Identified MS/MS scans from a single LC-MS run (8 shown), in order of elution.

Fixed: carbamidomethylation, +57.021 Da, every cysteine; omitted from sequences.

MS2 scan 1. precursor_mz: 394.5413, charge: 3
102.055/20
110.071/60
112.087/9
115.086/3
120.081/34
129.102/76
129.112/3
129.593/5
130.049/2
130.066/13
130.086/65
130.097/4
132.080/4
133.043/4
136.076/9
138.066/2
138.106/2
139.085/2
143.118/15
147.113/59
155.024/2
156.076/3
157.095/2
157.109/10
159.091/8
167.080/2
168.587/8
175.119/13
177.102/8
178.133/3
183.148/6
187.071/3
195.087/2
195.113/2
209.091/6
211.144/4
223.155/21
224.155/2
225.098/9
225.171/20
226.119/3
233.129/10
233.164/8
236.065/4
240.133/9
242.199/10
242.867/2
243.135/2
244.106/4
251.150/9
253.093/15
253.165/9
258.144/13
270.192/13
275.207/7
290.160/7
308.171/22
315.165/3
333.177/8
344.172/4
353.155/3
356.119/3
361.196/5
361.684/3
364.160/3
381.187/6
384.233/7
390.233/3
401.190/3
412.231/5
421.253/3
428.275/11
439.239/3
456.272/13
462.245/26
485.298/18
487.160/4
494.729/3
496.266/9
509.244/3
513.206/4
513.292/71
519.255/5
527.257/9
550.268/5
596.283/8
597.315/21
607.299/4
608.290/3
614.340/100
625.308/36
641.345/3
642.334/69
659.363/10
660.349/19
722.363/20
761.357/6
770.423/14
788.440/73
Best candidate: GIHIPNCDKK
Estimated probability: 0.98
Precursor error: -0.2 ppm
Peak labels: imm(H) = 110.07; y1-H2O = 129.10; y2-NH3^2+ = 129.59; y1-NH3 = 130.09; imm(C(cam)) = 133.04; y2^2+ = 138.11; a2 = 143.12; y1 = 147.11; y2 = 275.21; b3-H2O = 290.16; b3 = 308.17; y6^2+ = 381.19; y3 = 390.23; b4 = 421.25; int(HIPN) = 462.25; int(PNCD) = 487.16; b9-H2O^2+ = 509.24; y4 = 550.27; b6-H2O = 614.34; y6 = 761.36

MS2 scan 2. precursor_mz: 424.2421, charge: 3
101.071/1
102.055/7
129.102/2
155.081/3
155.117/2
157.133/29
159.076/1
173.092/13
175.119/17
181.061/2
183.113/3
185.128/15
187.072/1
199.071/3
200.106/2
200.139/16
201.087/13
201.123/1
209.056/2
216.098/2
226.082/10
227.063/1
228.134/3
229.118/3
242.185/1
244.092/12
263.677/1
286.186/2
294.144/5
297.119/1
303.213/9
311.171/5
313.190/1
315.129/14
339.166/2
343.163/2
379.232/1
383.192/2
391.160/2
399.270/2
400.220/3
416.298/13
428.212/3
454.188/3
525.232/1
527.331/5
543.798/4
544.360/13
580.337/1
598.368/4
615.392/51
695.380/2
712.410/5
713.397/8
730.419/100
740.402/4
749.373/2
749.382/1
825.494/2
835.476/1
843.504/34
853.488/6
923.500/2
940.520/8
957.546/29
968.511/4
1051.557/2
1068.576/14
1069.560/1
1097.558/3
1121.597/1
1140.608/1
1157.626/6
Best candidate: LAENIDAQLKR
Estimated probability: 0.99
Precursor error: +0.3 ppm
Peak labels: imm(Q) = 101.07; imm(E) = 102.06; a2 = 157.13; int(DA-CO) = 159.08; int(AE-CO) = 173.09; y1 = 175.12; b2 = 185.13; int(DA) = 187.07; y3-NH3^2+ = 200.14; int(AE) = 201.09; int(ID-CO) = 201.12; int(EN-CO) = 216.10; int(EN-H2O) = 226.08; int(NI) = 228.13; int(ID) = 229.12; int(LK) = 242.19; int(EN) = 244.09; y2-NH3 = 286.19; int(AEN-H2O) = 297.12; y2 = 303.21; int(AEN) = 315.13; int(NID) = 343.16; y3-NH3 = 399.27; a4 = 400.22; y3 = 416.30; b4 = 428.21; y4-NH3 = 527.33; y9^2+ = 543.80; y4 = 544.36; y5-NH3 = 598.37; y5 = 615.39; y6-H2O = 712.41; y6-NH3 = 713.40; y6 = 730.42; y7-H2O = 825.49; y7 = 843.50; y8-NH3 = 940.52; y8 = 957.55; b9 = 968.51; y9-H2O = 1068.58; y9-NH3 = 1069.56; y10-NH3 = 1140.61; y10 = 1157.63

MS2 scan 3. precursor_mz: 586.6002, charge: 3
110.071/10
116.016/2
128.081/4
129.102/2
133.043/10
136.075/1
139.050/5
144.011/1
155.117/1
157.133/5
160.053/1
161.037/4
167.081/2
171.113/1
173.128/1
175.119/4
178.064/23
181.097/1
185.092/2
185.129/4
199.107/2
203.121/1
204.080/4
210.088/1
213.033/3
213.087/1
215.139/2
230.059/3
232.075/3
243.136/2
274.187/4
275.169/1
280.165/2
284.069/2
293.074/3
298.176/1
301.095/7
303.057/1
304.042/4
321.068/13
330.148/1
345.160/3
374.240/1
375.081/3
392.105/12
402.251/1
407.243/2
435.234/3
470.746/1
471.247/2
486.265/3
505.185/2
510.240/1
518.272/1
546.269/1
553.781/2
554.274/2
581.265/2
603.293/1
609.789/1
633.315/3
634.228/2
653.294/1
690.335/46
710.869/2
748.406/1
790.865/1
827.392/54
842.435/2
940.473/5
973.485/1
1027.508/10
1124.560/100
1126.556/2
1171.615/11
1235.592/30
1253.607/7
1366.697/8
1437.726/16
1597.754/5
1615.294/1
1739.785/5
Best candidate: CCALEPSLHGACNIR
Estimated probability: 0.99
Precursor error: -1.1 ppm
Peak labels: imm(H) = 110.07; a1 = 133.04; int(AL-CO) = 157.13; int(PS-H2O) = 167.08; y1 = 175.12; int(PS) = 185.09; int(AL) = 185.13; int(CA-CO) = 204.08; int(LE-CO) = 215.14; int(CA) = 232.08; int(LE) = 243.14; int(PSL-H2O) = 280.17; a2 = 293.07; int(PSL) = 298.18; b2-H2O = 303.06; b2 = 321.07; int(CAL) = 345.16; b3 = 392.11; y3 = 402.25; int(PSLH) = 435.23; y8^2+ = 470.75; b4 = 505.19; y10-H2O^2+ = 553.78; y10-NH3^2+ = 554.27; y5 = 633.32; b5 = 634.23; y6 = 690.34; y14-NH3^2+ = 790.87; y7 = 827.39; y8 = 940.47; y9 = 1027.51; y10 = 1124.56; y11-H2O = 1235.59; y11 = 1253.61; y12 = 1366.70; y13 = 1437.73; y14 = 1597.75

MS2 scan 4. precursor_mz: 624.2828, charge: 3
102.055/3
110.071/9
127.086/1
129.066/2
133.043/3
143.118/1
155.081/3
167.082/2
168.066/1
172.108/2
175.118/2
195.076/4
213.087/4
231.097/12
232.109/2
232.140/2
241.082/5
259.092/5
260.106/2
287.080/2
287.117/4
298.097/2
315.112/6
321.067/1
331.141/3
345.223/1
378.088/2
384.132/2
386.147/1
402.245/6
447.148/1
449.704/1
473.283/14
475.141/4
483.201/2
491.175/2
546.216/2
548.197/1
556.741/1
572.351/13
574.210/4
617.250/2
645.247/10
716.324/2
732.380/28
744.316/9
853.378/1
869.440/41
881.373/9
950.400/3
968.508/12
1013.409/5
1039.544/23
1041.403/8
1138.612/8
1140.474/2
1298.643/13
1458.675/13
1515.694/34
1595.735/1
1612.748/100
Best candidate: EEPGCCVAVHCVAGLGR
Estimated probability: 0.99
Precursor error: -1.0 ppm
Peak labels: a1 = 102.06; imm(H) = 110.07; int(PG-CO) = 127.09; int(AG) = 129.07; imm(C(cam)) = 133.04; int(PG) = 155.08; y1 = 175.12; a2 = 231.10; int(CV-CO) = 232.11; y2 = 232.14; b2-H2O = 241.08; b2 = 259.09; int(CV) = 260.11; int(HC) = 298.10; int(PGC) = 315.11; int(CC) = 321.07; int(CVA) = 331.14; y3 = 345.22; int(GCC) = 378.09; y4 = 402.25; y5 = 473.28; int(PGCC) = 475.14; int(CCVA) = 491.18; y6 = 572.35; int(PGCCV) = 574.21; int(PGCCVA) = 645.25; y7 = 732.38; y8 = 869.44; y9 = 968.51; y10 = 1039.54; y11 = 1138.61; y12 = 1298.64; y13 = 1458.68; y14 = 1515.69; y15-NH3 = 1595.74; y15 = 1612.75

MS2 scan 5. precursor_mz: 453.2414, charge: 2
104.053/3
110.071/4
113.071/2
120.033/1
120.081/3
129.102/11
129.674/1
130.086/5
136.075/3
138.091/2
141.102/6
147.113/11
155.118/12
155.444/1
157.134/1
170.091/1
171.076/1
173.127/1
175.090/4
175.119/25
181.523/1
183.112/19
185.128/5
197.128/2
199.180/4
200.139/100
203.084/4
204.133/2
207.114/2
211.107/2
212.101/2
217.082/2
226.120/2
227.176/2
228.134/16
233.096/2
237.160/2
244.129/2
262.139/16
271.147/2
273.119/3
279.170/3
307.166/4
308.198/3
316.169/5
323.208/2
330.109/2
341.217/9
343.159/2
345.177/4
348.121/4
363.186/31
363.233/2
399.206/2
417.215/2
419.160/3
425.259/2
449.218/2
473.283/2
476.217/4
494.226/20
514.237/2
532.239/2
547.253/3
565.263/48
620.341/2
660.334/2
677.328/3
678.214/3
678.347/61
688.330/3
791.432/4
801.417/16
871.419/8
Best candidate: NLLAMTDK
Estimated probability: 0.99
Precursor error: -0.6 ppm
Peak labels: imm(M) = 104.05; y1-H2O = 129.10; y1-NH3 = 130.09; y1 = 147.11; int(LA-CO) = 157.13; int(AM-CO) = 175.09; int(LA) = 185.13; int(LL-CO) = 199.18; a2 = 200.14; int(AM) = 203.08; b2-NH3 = 211.11; int(TD) = 217.08; int(LL) = 227.18; b2 = 228.13; int(MT) = 233.10; y2-H2O = 244.13; y2 = 262.14; int(LAM) = 316.17; b3-H2O = 323.21; int(MTD-H2O) = 330.11; b3 = 341.22; y3-H2O = 345.18; int(MTD) = 348.12; y3 = 363.19; int(LAMT) = 417.22; int(AMTD) = 419.16; y4-H2O = 476.22; y4 = 494.23; y5-H2O = 547.25; y5 = 565.26; y6-H2O = 660.33; y6 = 678.35; y7 = 791.43

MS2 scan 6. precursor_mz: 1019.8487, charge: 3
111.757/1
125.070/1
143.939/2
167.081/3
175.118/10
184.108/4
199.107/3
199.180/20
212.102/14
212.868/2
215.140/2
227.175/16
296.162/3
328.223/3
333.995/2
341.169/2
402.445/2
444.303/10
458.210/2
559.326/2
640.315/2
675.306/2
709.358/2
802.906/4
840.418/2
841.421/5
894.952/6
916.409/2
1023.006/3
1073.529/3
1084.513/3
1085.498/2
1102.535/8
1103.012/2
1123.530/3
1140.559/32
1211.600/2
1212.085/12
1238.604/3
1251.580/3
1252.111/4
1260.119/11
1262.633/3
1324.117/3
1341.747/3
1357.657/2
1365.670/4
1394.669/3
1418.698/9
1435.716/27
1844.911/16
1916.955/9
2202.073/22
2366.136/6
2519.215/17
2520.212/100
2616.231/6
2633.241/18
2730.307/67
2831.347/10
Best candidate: LLTPNPGYGTQAGPSPAPPTPPEEEDLRR
Estimated probability: 0.90
Precursor error: +1.3 ppm
Peak labels: y1 = 175.12; int(PN-CO) = 184.11; int(TP) = 199.11; a2 = 199.18; int(PN) = 212.10; int(LT) = 215.14; b2 = 227.18; int(PPT) = 296.16; b3 = 328.22; y3 = 444.30; y4 = 559.33; y12-H2O^2+ = 709.36; y9-NH3 = 1123.53; y9 = 1140.56; y24^2+ = 1260.12; y26^2+ = 1365.67; y12-NH3 = 1418.70; y12 = 1435.72; y17 = 1844.91; y21 = 2202.07; y24 = 2519.22; y25-NH3 = 2616.23; y25 = 2633.24; y26 = 2730.31; y27 = 2831.35

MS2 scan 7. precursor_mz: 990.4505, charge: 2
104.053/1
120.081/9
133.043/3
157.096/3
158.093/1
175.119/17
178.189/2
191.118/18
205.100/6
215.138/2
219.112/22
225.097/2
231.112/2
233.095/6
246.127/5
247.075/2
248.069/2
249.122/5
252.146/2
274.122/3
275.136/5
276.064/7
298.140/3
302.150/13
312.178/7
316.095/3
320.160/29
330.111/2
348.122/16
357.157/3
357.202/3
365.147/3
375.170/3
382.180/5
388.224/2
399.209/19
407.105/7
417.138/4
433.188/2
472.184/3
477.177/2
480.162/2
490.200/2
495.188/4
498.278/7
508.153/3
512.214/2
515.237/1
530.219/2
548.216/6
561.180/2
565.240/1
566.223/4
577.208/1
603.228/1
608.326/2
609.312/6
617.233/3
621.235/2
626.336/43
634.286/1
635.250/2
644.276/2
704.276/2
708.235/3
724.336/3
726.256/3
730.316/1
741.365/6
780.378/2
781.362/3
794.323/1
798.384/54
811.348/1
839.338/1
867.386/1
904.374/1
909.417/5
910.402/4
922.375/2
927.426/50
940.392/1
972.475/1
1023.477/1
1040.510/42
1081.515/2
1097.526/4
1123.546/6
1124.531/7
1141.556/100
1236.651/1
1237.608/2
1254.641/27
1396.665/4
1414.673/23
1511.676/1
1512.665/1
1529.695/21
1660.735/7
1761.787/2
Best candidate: AFTMDCITLEGDQVSHR
Estimated probability: 0.99
Precursor error: -0.6 ppm
Peak labels: imm(M) = 104.05; imm(F) = 120.08; imm(C(cam)) = 133.04; y1-NH3 = 158.09; y1 = 175.12; a2 = 191.12; int(TM-CO) = 205.10; int(IT) = 215.14; b2 = 219.11; int(SH) = 225.10; int(FT-H2O) = 231.11; int(TM) = 233.10; int(CI-CO) = 246.13; int(MD) = 247.08; int(DC-CO) = 248.07; int(FT) = 249.12; int(CI) = 274.12; int(DC) = 276.06; b3-H2O = 302.15; y2 = 312.18; b3 = 320.16; int(TMD-H2O) = 330.11; int(TMD) = 348.12; int(CIT-H2O) = 357.16; int(CIT) = 375.17; y3-NH3 = 382.18; y3 = 399.21; int(MDC) = 407.11; b4-H2O = 433.19; int(FTMD) = 495.19; y4 = 498.28; int(TMDC) = 508.15; b5-H2O = 548.22; b5 = 566.22; y5-H2O = 608.33; y5-NH3 = 609.31; y5 = 626.34; y6-NH3 = 724.34; b6 = 726.26; y6 = 741.37; y7-H2O = 780.38; y7-NH3 = 781.36; y7 = 798.38; a7 = 811.35; b7 = 839.34; y8-H2O = 909.42; y8-NH3 = 910.40; b8-H2O = 922.38; y8 = 927.43; b8 = 940.39; y9-NH3 = 1023.48; y9 = 1040.51; y10-H2O = 1123.55; y10-NH3 = 1124.53; y10 = 1141.56; y11-NH3 = 1237.61; y11 = 1254.64; y12-H2O = 1396.67; y12 = 1414.67; y13-H2O = 1511.68; y13-NH3 = 1512.67; y13 = 1529.70; y14 = 1660.74; y15 = 1761.79

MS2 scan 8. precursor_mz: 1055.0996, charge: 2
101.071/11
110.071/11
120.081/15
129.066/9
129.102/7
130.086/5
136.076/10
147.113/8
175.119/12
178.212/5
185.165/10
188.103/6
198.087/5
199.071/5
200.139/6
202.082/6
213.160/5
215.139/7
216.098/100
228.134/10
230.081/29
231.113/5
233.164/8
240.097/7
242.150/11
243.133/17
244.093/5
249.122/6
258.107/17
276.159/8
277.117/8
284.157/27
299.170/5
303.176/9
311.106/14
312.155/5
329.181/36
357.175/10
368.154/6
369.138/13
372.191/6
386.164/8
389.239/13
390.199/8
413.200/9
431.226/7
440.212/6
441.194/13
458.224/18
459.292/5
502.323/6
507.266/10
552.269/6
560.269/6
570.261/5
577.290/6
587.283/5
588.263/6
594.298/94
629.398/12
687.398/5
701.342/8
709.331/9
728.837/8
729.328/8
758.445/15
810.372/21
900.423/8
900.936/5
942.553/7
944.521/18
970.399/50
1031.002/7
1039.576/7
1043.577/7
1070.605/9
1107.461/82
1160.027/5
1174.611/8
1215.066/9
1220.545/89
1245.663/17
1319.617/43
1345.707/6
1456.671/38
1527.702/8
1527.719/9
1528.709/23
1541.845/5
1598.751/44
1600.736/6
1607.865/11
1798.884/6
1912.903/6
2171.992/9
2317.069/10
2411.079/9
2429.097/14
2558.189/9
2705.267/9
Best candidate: VLQDNLDKLQALANALLEK
Estimated probability: 0.90
Precursor error: +0.3 ppm
Peak labels: imm(Q) = 101.07; y1-H2O = 129.10; y1-NH3 = 130.09; y1 = 147.11; a2 = 185.17; b2 = 213.16; y2 = 276.16; y3 = 389.24; y4 = 502.32; b5-H2O = 552.27; y6 = 687.40; y7 = 758.45; y9 = 942.55; b9 = 1039.58; y10 = 1070.61; b15 = 1607.87

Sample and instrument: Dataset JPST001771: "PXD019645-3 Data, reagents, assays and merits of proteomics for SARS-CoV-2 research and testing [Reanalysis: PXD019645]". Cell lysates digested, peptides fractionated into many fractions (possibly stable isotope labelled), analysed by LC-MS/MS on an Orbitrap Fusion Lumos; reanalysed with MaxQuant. Conditions of this sample: material: cells. The digesting enzyme was trypsin. Instrument = Orbitrap Fusion Lumos.